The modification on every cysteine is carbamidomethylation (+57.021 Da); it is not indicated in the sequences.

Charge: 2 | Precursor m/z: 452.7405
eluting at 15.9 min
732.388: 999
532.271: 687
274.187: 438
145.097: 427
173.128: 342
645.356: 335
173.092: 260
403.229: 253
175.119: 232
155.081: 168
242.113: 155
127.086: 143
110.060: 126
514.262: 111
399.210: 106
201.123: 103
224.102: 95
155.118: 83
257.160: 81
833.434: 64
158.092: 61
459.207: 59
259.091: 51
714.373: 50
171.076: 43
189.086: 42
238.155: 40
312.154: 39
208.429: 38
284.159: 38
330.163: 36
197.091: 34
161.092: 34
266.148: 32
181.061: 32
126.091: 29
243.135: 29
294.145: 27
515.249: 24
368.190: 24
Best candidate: ATSLEEVR, probability 99%
Modifications: none
Formula: C37H65N11O15
Calculated mass: 903.4662 Da
Intensity explained: 86%
Stretches of unproven order: none
Identified fragments:
732.388: 999 y6
532.271: 687 y4
274.187: 438 y2
145.097: 427 a2
173.128: 342 SL-CO internal
645.356: 335 y5
173.092: 260 b2
403.229: 253 y3
175.119: 232 y1
155.081: 168 b2-H2O
242.113: 155 b3-H2O
127.086: 143 ?
110.060: 126 ?
514.262: 111 y4-H2O
399.210: 106 ?
201.123: 103 SL internal
224.102: 95 ?
155.118: 83 ?
257.160: 81 y2-NH3
833.434: 64 y7
158.092: 61 y1-NH3
459.207: 59 SLEE internal
259.091: 51 EE internal
714.373: 50 y6-H2O
171.076: 43 TS-H2O internal
189.086: 42 TS internal
238.155: 40 ?
312.154: 39 SLE-H2O internal
208.429: 38 ?
284.159: 38 ?
330.163: 36 SLE internal
197.091: 34 ?
161.092: 34 TS-CO internal
266.148: 32 ?
181.061: 32 ?
126.091: 29 ?
243.135: 29 LE internal
294.145: 27 ?
515.249: 24 y4-NH3
368.190: 24 ?

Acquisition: The digesting enzyme was trypsin. Note that the data were acquired on Q Exactive with HCD fragmentation.